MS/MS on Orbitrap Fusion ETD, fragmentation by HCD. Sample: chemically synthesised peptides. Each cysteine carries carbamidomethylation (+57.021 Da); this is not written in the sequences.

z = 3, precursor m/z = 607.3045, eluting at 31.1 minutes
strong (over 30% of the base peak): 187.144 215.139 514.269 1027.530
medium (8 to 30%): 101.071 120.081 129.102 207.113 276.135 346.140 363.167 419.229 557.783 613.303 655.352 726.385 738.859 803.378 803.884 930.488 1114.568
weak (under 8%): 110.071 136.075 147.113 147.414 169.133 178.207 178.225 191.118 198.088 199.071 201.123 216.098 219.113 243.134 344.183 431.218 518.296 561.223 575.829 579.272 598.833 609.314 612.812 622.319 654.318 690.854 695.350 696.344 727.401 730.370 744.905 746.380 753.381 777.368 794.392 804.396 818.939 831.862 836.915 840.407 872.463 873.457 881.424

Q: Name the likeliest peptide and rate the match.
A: TLESFQSPGFAHVSGQK [99%]

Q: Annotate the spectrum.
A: 101.071 = imm. Q, 110.071 = imm. H, 120.081 = imm. F, 129.102 = y1-H2O, 147.113 = y1, 187.144 = a2, 191.118 = int(FA-CO), 198.088 = int(QS-H2O), 215.139 = b2, 216.098 = int(QS), 219.113 = int(FA), 243.134 = int(LE), 276.135 = int(FQ), 344.183 = b3, 363.167 = int(SFQ), 419.229 = y4, 431.218 = b4, 514.269 = y10(2+), 518.296 = y5, 557.783 = y11(2+), 609.314 = int(PGFAHV), 612.812 = y12-H2O(2+), 613.303 = y12-NH3(2+), 655.352 = y6, 695.350 = y13(2+), 726.385 = y7, 730.370 = y14-NH3(2+), 738.859 = y14(2+), 794.392 = y15-H2O(2+), 803.378 = y15(2+), 803.884 = y15(2+)+i, 804.396 = y15(2+)+2i, 873.457 = y8, 930.488 = y9, 1027.530 = y10, 1114.568 = y11

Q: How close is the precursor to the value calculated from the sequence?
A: Error in ppm: +0.9 (calculated m/z 607.3040).

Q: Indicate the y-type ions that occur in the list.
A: y1, y4, y5, y6, y7, y8, y9, y10, y11, y13, y14 and y15.